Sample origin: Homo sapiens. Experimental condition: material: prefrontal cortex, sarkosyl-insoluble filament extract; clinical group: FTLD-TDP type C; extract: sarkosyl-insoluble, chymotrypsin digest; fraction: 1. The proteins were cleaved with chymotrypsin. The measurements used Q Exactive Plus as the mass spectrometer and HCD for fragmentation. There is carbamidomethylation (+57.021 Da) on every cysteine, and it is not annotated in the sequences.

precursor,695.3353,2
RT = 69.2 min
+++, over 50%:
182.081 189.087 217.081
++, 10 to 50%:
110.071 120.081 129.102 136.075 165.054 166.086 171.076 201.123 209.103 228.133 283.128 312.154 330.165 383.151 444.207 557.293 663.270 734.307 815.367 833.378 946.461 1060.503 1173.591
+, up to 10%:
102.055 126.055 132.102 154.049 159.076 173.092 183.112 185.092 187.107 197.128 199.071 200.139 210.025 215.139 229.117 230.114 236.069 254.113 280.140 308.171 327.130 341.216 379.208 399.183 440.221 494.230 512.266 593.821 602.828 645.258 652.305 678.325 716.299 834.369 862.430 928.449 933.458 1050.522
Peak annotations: 182.081 y1, 283.128 y2, 663.270 y6, 734.307 y7, 833.378 y8, 946.461 y9, 1060.503 y10, 1173.591 y11, 217.081 b2, 330.165 b3, 444.207 b4, 557.293 b5, 1050.522 b10, 645.258 y6-18, 716.299 y7-18, 815.367 y8-18, 928.449 y9-18, 199.071 b2-18, 312.154 b3-18, 189.087 a2, 159.076 int GT, 200.139 int LN-28, 209.103 int AH, 228.133 int LN, 280.140 int AHA, 308.171 int VAH, 341.216 int LNL, 379.208 int VAHA, 102.055 imm(E), 110.071 imm(H), 136.075 imm(Y)
ID: SELNLVAHADGTY (0.99)
Modified residues: none; Formula: C60H92N16O22; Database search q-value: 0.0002; Taxon: Homo sapiens; Precursor neutral mass: 1388.656 Da